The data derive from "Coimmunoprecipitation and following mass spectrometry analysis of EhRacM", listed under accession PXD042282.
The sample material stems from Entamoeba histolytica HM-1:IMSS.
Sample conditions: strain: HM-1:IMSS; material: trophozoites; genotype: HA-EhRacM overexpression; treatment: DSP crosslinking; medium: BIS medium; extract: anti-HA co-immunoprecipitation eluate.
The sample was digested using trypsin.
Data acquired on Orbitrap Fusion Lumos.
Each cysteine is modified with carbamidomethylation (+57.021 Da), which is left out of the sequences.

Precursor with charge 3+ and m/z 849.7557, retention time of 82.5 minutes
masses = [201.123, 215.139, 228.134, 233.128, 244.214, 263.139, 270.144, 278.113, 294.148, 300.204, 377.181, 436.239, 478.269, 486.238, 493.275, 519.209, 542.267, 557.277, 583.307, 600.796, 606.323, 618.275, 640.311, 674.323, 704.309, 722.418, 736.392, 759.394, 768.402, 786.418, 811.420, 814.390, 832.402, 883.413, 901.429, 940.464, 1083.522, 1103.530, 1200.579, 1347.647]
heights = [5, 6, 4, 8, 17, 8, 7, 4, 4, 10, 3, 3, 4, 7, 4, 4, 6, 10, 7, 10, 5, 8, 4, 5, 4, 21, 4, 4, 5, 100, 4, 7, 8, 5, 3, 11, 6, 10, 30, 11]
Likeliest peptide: ISSSENPVSVTVFPYEEVFTTSK
Assignment confidence: 99%
Lower-ranked matches: none in contention
PTMs: none
Mass error: +1.0 ppm
Intensity explained: 36%
Cleavages seen: 11 of 22
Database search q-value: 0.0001
Precursor neutral mass: 2546.245 Da
Stretches of unproven order: I1-S2, S3-N6, P7-V8, V10-V12, E17-V18, T20-K23
Fragment assignments: 436.239 [y4]; 583.307 [y5]; 811.420 [y7]; 940.464 [y8]; 1103.530 [y9]; 1200.579 [y10]; 600.796 [y10²⁺]; 1347.647 [y11]; 674.323 [y11²⁺]; 201.123 [b2]; 618.275 [b6]; 814.390 [b8]; 901.429 [b9]; 270.144 [b3-H2O]; 883.413 [b9-H2O]; 1083.522 [b11-H2O]; 519.209 [int. PYEE]